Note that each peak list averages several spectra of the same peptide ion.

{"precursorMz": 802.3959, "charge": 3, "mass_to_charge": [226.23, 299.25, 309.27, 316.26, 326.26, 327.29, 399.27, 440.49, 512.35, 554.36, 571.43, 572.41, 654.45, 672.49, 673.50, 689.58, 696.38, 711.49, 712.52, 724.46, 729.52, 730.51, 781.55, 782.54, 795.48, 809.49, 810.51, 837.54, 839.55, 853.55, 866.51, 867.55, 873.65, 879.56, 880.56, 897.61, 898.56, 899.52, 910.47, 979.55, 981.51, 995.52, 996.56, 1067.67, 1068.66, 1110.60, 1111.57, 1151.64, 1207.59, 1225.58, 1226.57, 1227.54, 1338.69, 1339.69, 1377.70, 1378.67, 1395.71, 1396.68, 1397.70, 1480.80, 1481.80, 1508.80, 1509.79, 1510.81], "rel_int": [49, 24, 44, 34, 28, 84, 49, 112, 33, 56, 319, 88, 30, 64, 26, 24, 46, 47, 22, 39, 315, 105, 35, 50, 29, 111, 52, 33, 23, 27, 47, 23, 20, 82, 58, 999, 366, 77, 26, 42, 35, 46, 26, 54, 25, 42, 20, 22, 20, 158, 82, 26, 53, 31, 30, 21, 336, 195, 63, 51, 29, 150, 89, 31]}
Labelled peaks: 571.43 [y5] | 729.52 [y7 +GT] | 897.61 [y9 +PA] | 1067.67 [y11 +GL] | 316.26 [b3 +DEA] | 809.49 [b8] | 995.52 [b9 +W] | 1110.60 [b10 +D] | 1225.58 [b11 +D] | 1338.69 [b12 +I] | 1395.71 [b13 +G] | 1508.80 [b14 +L] | 554.36 [y5-NH3] | 711.49 [y7-H2O] | 782.54 [y8-H2O] | 879.56 [y9-H2O] | 440.49 [y9-H2O++] | 399.27 [b4-H2O] | 512.35 [b5-H2O] | 1207.59 [b11-H2O] | 1377.70 [b13-H2O] | 572.41 [y5 iso1] | 730.51 [y7 iso1] | 810.51 [b8 iso1] | 898.56 [y9 iso1] | 996.56 [b9 iso1] | 1068.66 [y11 iso1] | 1111.57 [b10 iso1] | 1226.57 [b11 iso1] | 1339.69 [b12 iso1] | 1378.67 [b13-H2O iso1] | 1396.68 [b13 iso1] | 1509.79 [b14 iso1]
Best hit: DEATIAAHWDDIGLPAGTPVEAR, probability 99%
PTMs: none
Molecular formula: C105H161N29O36
Matched intensity: 78%

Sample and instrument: Species: Zea mays. The data were collected using HCD fragmentation. Fragment masses are of low resolution, good to about 0.5 m/z.